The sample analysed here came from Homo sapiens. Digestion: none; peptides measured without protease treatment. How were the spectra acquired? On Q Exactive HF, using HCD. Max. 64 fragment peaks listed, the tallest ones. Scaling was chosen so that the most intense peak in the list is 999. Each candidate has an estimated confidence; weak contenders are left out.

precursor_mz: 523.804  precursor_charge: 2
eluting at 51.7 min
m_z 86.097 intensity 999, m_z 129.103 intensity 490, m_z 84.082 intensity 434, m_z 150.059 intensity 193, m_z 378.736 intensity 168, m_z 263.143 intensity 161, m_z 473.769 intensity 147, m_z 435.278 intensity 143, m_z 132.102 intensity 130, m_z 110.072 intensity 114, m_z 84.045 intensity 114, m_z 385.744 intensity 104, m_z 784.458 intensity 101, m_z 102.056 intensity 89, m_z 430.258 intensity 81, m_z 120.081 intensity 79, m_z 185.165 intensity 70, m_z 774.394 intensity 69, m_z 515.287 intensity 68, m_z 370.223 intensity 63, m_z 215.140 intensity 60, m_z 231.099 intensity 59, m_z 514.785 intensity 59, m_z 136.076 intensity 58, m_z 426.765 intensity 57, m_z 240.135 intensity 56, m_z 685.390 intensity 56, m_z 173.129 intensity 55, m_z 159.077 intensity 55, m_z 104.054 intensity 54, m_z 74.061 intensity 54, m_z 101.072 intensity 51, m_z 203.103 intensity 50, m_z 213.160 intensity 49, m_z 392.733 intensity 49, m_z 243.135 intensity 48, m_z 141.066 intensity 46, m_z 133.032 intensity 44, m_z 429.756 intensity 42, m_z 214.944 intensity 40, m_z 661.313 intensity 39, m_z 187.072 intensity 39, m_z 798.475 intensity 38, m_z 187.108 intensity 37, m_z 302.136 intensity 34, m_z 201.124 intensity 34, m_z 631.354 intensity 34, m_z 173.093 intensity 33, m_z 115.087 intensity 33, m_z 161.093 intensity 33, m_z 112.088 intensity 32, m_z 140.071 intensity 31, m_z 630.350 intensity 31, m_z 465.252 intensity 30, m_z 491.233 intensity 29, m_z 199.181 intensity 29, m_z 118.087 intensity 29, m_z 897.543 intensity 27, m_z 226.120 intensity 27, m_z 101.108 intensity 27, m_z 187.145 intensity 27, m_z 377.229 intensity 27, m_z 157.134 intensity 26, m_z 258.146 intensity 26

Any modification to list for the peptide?
Negative.

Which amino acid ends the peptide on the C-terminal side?
The residue is methionine (M).

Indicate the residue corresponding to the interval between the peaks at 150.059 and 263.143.
For a gap of 113.084, the match is leucine or isoleucine (L/I), with residue mass 113.084.

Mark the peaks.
{"150.059": "y1+ +M", "263.143": "y2+ +L", "258.146": "b2+ +KE", "515.287": "b4+ +EK", "685.390": "b6+ +GI", "784.458": "b7+ +V", "392.733": "b7++", "897.543": "b8+ +L", "240.135": "b2-H2O+", "101.108": "a1+", "84.045": "E-H2O immonium", "84.082": "K-NH3 immonium", "86.097": "L/I immonium", "102.056": "E immonium", "104.054": "M immonium"}

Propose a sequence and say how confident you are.
KEEKGIVLM
Conf.: very strong
Not ruled out: n/a

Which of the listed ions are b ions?
b2, b4, b6, b7 and b8.